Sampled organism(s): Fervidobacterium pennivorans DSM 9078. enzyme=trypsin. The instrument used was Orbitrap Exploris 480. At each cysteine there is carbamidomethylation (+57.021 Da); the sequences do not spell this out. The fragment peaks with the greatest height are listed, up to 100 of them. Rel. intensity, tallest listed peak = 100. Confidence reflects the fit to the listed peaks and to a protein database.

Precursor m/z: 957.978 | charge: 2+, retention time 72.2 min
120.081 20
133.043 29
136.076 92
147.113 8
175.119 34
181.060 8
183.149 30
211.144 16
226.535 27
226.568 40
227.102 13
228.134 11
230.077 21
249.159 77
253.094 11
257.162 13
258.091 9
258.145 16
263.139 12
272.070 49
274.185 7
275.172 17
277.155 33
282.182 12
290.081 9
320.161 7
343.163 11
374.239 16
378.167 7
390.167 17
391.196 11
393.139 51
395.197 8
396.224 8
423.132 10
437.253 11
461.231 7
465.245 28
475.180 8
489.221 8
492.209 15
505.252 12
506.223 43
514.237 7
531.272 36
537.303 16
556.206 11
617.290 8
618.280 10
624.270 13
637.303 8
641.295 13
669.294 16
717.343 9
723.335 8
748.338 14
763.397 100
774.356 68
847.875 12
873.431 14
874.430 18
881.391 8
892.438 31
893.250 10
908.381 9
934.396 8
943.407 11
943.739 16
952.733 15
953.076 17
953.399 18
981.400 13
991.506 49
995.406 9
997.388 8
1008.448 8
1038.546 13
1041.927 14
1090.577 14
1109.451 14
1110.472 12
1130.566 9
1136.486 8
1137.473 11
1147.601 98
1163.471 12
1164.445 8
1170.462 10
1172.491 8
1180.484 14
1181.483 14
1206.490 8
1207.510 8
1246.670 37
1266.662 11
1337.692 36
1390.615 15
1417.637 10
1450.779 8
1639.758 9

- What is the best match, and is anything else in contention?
  YINDYVGVVEPEYVQK (prob. 0.99)

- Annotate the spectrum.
  136.08 Y immonium, 147.11 y1+, 249.16 a2+, 257.16 y2-H2O+, 258.15 y2-NH3+, 275.17 y2+, 277.16 b2+, 320.16 int YVG, 343.16 int IND, 374.24 y3+, 378.17 int DYV, 390.17 int PEY, 391.20 b3+, 393.14 int NDY, 492.21 int NDYV, 506.22 b4+, 537.30 y4+, 617.29 int PEYVQ, 641.30 a5+, 669.29 b5+, 763.40 y6+, 874.43 y7-H2O+, 892.44 y7+, 991.51 y8+, 1090.58 y9+, 1130.57 y10-NH3+, 1147.60 y10+, 1246.67 y11+